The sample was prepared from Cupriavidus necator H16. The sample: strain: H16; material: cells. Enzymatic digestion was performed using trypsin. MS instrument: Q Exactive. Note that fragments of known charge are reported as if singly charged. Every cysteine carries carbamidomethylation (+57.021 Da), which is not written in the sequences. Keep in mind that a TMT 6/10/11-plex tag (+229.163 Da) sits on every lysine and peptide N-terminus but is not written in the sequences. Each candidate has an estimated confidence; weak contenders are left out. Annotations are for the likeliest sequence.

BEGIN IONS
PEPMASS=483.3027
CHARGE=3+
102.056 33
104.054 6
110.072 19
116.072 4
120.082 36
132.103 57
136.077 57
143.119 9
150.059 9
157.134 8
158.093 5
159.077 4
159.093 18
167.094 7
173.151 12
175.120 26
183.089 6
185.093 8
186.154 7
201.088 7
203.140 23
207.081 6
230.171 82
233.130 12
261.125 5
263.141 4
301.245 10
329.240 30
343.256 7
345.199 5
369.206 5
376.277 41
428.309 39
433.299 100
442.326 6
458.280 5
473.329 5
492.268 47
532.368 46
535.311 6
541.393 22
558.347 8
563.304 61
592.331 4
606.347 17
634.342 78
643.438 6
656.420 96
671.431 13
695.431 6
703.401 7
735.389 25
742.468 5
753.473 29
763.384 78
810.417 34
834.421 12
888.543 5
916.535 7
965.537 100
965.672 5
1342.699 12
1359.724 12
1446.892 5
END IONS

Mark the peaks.
376.28 y1 +K
433.30 y2 +G
532.37 y3 +V
695.43 y4 +Y
329.24 b1 +V
428.31 b2 +V
541.39 b3 +I
656.42 b4 +D
753.47 b5 +P
916.54 b6 +Y
301.25 a1
888.54 a6
136.08 Imm-Y
230.17 whole tag

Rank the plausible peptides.
1) VVIDPYVGK (prob. 0.99)

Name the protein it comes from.
Elongation factor G (H16_B1911, Q0JZY1), residues 300 to 308.

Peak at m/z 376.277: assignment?
The ion y1 gives the peak at m/z 376.277; it corresponds to the last residue (K), charge 1+.

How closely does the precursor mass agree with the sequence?
Theoretical m/z = 483.3023, thus error = +0.7 ppm.